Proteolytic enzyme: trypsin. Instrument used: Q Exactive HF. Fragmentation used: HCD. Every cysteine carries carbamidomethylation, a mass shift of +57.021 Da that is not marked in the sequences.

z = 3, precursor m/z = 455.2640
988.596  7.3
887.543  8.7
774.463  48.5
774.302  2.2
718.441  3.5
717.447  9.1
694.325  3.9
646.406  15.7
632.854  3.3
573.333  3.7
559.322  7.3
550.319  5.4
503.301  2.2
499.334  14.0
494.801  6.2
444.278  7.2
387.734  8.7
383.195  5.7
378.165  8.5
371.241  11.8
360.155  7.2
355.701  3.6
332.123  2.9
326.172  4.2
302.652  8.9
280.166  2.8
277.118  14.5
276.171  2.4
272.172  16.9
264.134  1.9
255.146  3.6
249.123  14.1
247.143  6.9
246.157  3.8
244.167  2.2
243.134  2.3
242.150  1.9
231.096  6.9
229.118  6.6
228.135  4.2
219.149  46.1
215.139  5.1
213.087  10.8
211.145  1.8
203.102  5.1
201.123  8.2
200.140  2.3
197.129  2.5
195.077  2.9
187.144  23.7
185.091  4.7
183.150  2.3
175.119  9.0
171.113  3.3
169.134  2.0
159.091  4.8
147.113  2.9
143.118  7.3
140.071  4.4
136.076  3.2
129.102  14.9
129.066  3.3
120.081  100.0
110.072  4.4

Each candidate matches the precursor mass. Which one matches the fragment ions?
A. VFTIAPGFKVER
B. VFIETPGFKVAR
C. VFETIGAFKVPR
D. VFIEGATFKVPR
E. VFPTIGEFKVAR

C, VFETIGAFKVPR. b and y ions matched in the spectrum: 4 for A, 7 for B, 15 for C, 8 for D and 5 for E.

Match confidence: confident
Assigned peaks: 175.119 = y1, 272.172 = y2, 371.241 = y3, 499.334 = y4, 646.406 = y5, 717.447 = y6, 774.463 = y7, 387.734 = y7^2, 887.543 = y8, 444.278 = y8^2, 988.596 = y9, 494.801 = y9^2, 559.322 = y10^2, 632.854 = y11^2, 247.143 = b2, 255.146 = y2-NH3, 550.319 = y10-H2O^2, 219.149 = a2, 129.066 = internal GA, 143.118 = internal IG-CO, 169.134 = internal VP-CO, 171.113 = internal IG, 187.144 = internal TI-CO, 197.129 = internal VP, 203.102 = internal ET-CO, 213.087 = internal ET-H2O, 215.139 = internal TI, 231.096 = internal ET, 242.150 = internal IGA, 249.123 = internal FE-CO, 276.171 = internal FK, 277.118 = internal FE, 360.155 = internal FET-H2O, 378.165 = internal FET, 120.081 = immonium F